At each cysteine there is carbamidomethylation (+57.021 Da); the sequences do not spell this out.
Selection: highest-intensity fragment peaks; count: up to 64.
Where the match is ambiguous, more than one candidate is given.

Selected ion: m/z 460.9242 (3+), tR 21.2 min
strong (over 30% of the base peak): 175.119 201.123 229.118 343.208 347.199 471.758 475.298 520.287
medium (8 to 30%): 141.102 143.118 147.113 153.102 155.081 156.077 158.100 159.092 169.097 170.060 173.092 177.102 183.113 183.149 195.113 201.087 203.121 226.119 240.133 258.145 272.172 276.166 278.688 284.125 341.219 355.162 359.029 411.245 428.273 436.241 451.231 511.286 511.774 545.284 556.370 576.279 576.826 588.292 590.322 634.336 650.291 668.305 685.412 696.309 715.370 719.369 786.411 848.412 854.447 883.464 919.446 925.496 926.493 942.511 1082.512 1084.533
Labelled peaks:
- int(PA-CO), 141.102
- int(PA), 169.097
- y_1, 175.119
- a_2, 201.123
- b_2, 229.118
- int(PAA), 240.133
- int(EK), 258.145
- y_4²⁺, 278.688
- y_5²⁺, 343.208
- int(PAAD), 355.162
- y_3-NH3, 411.245
- y_3, 428.273
- y_7²⁺, 436.241
- y_8²⁺, 471.758
- y_9-H2O²⁺, 511.286
- y_9-NH3²⁺, 511.774
- y_9²⁺, 520.287
- y_4, 556.370
- y_10²⁺, 576.826
- y_11²⁺, 634.336
- y_5, 685.412
- y_7-NH3, 854.447
- y_8-NH3, 925.496
- y_8-NH3 isotope, 926.493
- y_8, 942.511
Rank 1: LDLPAADEKPRR
Certainty: confident, 99%
Calculated mass: 1379.7521 Da
Precursor mass error: -1.0 ppm
Backbone bonds with an ion: 9 of 11
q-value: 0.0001
From protein: Heat shock protein hsp88 (MMYC01_200975, A0A175WGF5)
Organism: Madurella mycetomatis
Residues the ladder does not order: A6-D7, P10-R11
Probable second peptide in the scan: MVAEAEKYAEEDKATR (4+), giving y_2 276.166, y_4 475.298, y_5 590.322, y_6 719.369, y_7 848.412, y_8 919.446, y_9 1082.512

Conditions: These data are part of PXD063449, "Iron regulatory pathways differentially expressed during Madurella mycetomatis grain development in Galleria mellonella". Source organism: Madurella mycetomatis. Sample details: strain: MM55; material: mycelia; treatment: iron limitation; time: 7 days; medium: iron-deplete yeast nitrogen base with glucose and glutamine, pH 6.5; extract: SDS lysate, FASP tryptic digest. Cleavage enzyme: trypsin. The measurements used Q Exactive as the mass spectrometer and HCD for fragmentation.